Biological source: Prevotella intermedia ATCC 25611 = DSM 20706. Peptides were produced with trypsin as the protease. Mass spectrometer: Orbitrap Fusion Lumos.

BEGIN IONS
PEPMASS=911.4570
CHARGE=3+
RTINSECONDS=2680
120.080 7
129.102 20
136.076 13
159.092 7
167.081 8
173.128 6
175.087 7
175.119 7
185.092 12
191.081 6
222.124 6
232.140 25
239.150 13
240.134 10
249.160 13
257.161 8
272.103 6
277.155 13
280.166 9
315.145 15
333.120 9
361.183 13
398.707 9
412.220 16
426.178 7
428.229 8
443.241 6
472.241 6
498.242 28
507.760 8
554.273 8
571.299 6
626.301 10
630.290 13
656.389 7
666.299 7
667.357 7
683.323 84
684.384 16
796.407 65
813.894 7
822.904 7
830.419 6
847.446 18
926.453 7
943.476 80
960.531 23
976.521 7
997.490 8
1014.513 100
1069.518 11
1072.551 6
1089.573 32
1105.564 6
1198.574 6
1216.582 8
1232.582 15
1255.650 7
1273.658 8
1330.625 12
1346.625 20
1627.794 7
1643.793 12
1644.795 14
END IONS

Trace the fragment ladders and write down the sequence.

The 3+ precursor ion, m/z 911.4570, has neutral mass 2731.349 Da.

With water plus a proton (19.018) as the starting point, the y ladder from the C-terminus reads:
y1 175.119: +156.101 = R
y2 232.140: +57.021 = G
y3 361.183: +129.043 = E
y4 498.242: +137.059 = H
y5 626.301: +128.059 = Q
y6 683.323: +57.022 = G
y7 796.407: +113.084 = L/I
y8 943.476: +147.069 = F
y9 1014.513: +71.037 = A
y(n) 1232.582: +218.069 = a gap that may be A + M(+15.99), or M + S (this step gives no order)
y(n) 1346.625: +114.043 = N
y(n) 1643.793: +297.168 = an unassigned stretch
Step from the last y ion to MH+: 1088.56 = an unassigned stretch

b ladder (N-terminus first), start = proton (1.007):
b2 257.161: +256.154 = a gap that may be K + Q (this step gives no order)
b3 443.241: +186.080 = W
b4 571.299: +128.058 = Q
b5 684.384: +113.085 = L/I
b6 847.446: +163.062 = Y
b7 960.531: +113.085 = L/I
b8 1089.573: +129.042 = E
b10 1273.658: +184.085 = a gap that may be P + S (this step gives no order)

Between the cleavages of b 1273.658 and y 1346.625, by the precursor mass: 113.08 = L/I

Putting the steps together: <256.154>WQLYLE<184.085>LN<218.069>AFLGQHEGR. This is not a full sequence. Read L as L or I.

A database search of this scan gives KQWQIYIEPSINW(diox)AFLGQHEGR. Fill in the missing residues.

Gap 256.154 -> KQ (256.154)
Gap 184.085 -> PS (184.085)
Gap 218.069 -> W(diox) (218.069)
Peptide mass: 2731.351 Da (calculated).

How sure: 0.90
Ions assigned: [(1014.513, "y9"), (683.323, "y6"), (943.476, "y8"), (796.407, "y7"), (1089.573, "b8"), (498.242, "y4"), (232.140, "y2"), (960.531, "b7"), (1346.625, "y11"), (847.446, "b6"), (412.220, "internal PSIN"), (684.384, "b5"), (1232.582, "y10"), (315.145, "internal QW"), (1644.795, "y14 13C"), (361.183, "y3"), (630.290, "internal PSINW(diox)"), (277.155, "internal IY"), (239.150, "b2-H2O"), (249.160, "internal IY-CO"), (136.076, "imm(Y)"), (185.092, "internal PS"), (1643.793, "y14"), (240.134, "b2-NH3"), (626.301, "y5"), (398.707, "y7²⁺"), (333.120, "internal NW(diox)"), (507.760, "y9²⁺"), (1273.658, "b10"), (257.161, "b2"), (997.490, "y9-NH3"), (428.229, "internal WQI"), (554.273, "b4-NH3"), (167.081, "internal PS-H2O"), (175.119, "y1"), (656.389, "a5"), (120.080, "b2-H2O²⁺"), (926.453, "y8-NH3"), (666.299, "y6-NH3"), (1255.650, "b10-H2O"), (159.092, "imm(W)"), (667.357, "b5-NH3"), (813.894, "y14-NH3²⁺"), (222.124, "b3²⁺"), (571.299, "b4"), (1072.551, "b8-NH3"), (472.241, "y8²⁺"), (443.241, "b3"), (830.419, "b6-NH3")]